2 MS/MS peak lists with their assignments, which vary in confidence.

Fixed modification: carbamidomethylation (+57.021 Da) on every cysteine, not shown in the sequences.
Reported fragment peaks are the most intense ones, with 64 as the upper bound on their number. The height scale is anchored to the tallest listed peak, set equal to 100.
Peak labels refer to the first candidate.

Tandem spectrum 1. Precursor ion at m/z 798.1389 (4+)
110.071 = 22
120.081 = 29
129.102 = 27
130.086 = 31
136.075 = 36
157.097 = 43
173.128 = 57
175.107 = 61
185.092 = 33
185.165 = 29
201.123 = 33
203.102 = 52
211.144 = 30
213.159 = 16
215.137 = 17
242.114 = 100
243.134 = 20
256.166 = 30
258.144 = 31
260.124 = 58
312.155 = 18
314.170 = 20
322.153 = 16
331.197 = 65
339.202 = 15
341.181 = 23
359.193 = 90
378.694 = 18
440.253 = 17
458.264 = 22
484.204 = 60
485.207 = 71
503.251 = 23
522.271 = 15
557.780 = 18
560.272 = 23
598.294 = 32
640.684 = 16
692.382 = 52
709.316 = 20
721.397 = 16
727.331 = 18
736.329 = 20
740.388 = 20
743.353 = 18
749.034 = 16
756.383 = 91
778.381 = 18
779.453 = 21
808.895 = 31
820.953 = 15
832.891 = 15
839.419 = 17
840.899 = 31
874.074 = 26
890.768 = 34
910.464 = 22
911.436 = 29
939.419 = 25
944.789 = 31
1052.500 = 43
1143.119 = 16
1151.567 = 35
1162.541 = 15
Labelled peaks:
322.153	y2 +M(ox)R
522.271	y4 +SI
756.383	y6 +PH
378.694	y6 2+
840.899	y14 2+
749.034	y20 3+
911.436	y25 3+
203.102	b2 +TT
260.124	b3 +G
359.193	b4 +V
458.264	b5 +V
692.382	y6-CH4SO
839.419	y7-CH4SO
808.895	y14-CH4SO 2+
185.092	b2-H2O
242.114	b3-H2O
341.181	b4-H2O
440.253	b5-H2O
175.107	a2
331.197	a4
256.166	int(GVV)
258.144	int(TGV)
503.251	int(PIYE)
560.272	int(PIYEG)
110.071	H immonium
120.081	F immonium
136.075	Y immonium
Possible identities:
  TTGVVLDSGDGVTHAVPIYEGFAM(ox)PHSIM(ox)R: 85%
Measured neutral mass: 3188.526 Da
Order not shown by the fragments: L6-D10, G11-V16, P17-M24, P25-H26, S27-I28, M29-R30

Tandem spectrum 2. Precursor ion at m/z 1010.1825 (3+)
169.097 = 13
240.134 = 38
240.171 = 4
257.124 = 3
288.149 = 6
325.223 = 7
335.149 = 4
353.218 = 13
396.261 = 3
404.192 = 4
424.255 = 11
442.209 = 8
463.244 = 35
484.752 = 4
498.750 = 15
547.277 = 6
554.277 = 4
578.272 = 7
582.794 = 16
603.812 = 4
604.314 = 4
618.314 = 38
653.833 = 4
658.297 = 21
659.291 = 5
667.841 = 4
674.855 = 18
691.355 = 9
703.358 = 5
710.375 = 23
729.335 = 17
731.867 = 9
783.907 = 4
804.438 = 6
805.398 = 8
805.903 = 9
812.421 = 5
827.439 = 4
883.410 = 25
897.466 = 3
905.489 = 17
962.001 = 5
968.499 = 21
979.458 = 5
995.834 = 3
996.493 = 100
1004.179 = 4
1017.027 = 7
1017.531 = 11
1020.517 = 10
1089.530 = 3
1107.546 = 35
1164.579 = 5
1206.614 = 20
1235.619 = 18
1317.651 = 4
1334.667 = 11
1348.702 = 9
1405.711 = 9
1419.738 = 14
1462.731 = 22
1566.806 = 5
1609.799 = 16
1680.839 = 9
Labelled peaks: -
Possible identities: unknown
Measured neutral mass: 3027.526 Da

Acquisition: Species: Homo sapiens. The sample: run type: fraction series; material: purified dynactin complex from brain; treatment: BS3 crosslinking; dose: 1.5 mM BS3; time: 2 hours crosslinking at 4 °C; extract: peptide size exclusion crosslink enrichment; fraction: SEC fraction 10. Cleavage enzyme: trypsin. Note that the instrument was Orbitrap Fusion Lumos.